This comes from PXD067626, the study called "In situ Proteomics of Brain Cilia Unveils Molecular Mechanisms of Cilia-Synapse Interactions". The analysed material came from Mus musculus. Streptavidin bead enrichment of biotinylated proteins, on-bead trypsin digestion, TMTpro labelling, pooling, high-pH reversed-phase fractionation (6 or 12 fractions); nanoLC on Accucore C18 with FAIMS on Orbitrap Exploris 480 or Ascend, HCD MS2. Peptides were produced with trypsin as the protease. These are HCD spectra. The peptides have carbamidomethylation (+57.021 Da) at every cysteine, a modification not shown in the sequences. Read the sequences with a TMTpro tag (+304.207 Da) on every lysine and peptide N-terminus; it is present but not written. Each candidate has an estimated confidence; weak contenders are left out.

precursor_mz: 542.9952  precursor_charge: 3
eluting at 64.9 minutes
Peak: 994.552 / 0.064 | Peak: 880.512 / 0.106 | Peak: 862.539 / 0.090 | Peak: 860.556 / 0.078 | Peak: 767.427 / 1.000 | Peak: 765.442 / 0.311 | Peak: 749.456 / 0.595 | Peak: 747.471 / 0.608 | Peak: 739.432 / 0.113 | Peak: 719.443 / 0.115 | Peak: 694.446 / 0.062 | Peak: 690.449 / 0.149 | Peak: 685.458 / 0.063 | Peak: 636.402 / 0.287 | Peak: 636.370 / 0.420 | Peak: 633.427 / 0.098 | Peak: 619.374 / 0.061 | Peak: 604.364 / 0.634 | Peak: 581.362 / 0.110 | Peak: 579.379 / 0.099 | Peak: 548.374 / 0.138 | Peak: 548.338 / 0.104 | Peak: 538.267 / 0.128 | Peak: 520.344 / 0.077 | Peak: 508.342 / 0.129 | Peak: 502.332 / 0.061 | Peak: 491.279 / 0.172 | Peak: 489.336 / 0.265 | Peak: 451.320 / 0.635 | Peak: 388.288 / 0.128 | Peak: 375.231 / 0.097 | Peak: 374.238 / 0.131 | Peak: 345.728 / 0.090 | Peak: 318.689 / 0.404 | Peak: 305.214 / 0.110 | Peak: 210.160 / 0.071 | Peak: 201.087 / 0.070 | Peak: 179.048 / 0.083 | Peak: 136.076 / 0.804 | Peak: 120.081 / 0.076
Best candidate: AIM(ox)LLEGQK (very high)
Modifications: oxidation on M3 | Chemical formula: C60[13C]14H129N13[15N]4O20S | Calculated monoisotopic mass: 1625.9672 Da | Share of listed intensity explained: 33% | Backbone bonds with an ion: 7 of 8 | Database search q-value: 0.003 | Organism: Mus musculus | Observed mass: 1625.964 Da
Assigned peaks:
Peak: 994.552 / 0.064 ? | Peak: 880.512 / 0.106 ? | Peak: 862.539 / 0.090 b5+ | Peak: 860.556 / 0.078 ? | Peak: 767.427 / 1.000 ? | Peak: 765.442 / 0.311 y4+ | Peak: 749.456 / 0.595 b4+ | Peak: 747.471 / 0.608 ? | Peak: 739.432 / 0.113 ? | Peak: 719.443 / 0.115 ? | Peak: 694.446 / 0.062 ? | Peak: 690.449 / 0.149 ? | Peak: 685.458 / 0.063 b4-CH4SO+ | Peak: 636.402 / 0.287 y3+ | Peak: 636.370 / 0.420 b3+ | Peak: 633.427 / 0.098 ? | Peak: 619.374 / 0.061 y3-NH3+ | Peak: 604.364 / 0.634 ? | Peak: 581.362 / 0.110 ? | Peak: 579.379 / 0.099 y2+ | Peak: 548.374 / 0.138 ? | Peak: 548.338 / 0.104 ? | Peak: 538.267 / 0.128 ? | Peak: 520.344 / 0.077 ? | Peak: 508.342 / 0.129 ? | Peak: 502.332 / 0.061 ? | Peak: 491.279 / 0.172 ? | Peak: 489.336 / 0.265 b2+ | Peak: 451.320 / 0.635 y1+ | Peak: 388.288 / 0.128 ? | Peak: 375.231 / 0.097 ? | Peak: 374.238 / 0.131 ? | Peak: 345.728 / 0.090 ? | Peak: 318.689 / 0.404 ? | Peak: 305.214 / 0.110 tag ion | Peak: 210.160 / 0.071 ? | Peak: 201.087 / 0.070 ? | Peak: 179.048 / 0.083 ? | Peak: 136.076 / 0.804 ? | Peak: 120.081 / 0.076 ?